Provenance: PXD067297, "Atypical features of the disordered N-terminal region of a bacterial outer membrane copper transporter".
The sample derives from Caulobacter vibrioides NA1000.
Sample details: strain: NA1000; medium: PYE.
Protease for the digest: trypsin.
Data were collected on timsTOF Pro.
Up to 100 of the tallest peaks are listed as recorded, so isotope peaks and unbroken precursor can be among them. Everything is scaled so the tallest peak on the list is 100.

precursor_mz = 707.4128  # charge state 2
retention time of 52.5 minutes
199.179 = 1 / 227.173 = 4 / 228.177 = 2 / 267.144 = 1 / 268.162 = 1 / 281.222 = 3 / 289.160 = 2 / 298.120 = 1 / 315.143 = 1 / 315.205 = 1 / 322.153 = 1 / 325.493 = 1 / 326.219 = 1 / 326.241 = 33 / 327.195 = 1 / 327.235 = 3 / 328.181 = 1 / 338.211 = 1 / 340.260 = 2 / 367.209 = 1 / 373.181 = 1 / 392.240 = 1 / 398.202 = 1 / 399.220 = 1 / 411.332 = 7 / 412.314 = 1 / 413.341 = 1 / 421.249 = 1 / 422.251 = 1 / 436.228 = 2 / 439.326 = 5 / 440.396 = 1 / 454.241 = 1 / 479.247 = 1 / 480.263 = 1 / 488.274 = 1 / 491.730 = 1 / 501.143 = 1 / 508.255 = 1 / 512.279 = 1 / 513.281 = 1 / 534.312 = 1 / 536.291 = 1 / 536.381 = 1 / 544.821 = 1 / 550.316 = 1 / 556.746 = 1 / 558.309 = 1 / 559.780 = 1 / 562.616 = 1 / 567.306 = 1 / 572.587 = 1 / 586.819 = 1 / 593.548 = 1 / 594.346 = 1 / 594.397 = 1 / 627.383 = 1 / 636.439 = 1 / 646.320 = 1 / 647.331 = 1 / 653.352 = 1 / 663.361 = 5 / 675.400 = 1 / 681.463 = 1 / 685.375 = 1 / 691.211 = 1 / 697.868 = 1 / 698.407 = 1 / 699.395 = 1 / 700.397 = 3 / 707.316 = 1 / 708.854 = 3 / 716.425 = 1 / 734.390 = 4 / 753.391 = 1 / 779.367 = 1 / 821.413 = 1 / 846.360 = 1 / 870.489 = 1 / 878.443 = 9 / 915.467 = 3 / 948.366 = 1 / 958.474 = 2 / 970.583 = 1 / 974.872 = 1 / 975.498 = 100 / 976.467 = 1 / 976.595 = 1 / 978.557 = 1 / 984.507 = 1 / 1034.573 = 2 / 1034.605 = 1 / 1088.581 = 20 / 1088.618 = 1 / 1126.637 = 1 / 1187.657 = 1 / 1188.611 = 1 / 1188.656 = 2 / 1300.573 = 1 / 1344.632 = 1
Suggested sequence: LLVLPGSANLFGGR (near certain, 99%)
Modified residues: none
Molecular formula: C65H108N18O17
Intensity explained: 70%
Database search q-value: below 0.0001
Protein: Imidazolonepropionase related amidohydrolase (CCNA_02050, A0A0H3C824)
Location: 182-195
Species: Caulobacter vibrioides
Precursor neutral mass: 1412.811 Da
Peak identities: [(975.50, "y10"), (326.24, "b3"), (1088.58, "y11"), (878.44, "y9"), (411.33, "a4"), (663.36, "y6"), (439.33, "b4"), (227.17, "b2"), (734.39, "y7"), (436.23, "y4"), (958.47, "y10-NH3"), (289.16, "y3"), (821.41, "y8"), (1187.66, "y12"), (698.41, "p-H2O++"), (536.38, "b5"), (268.16, "int LPG"), (479.25, "y10-H2O++"), (199.18, "a2"), (646.32, "y6-NH3")]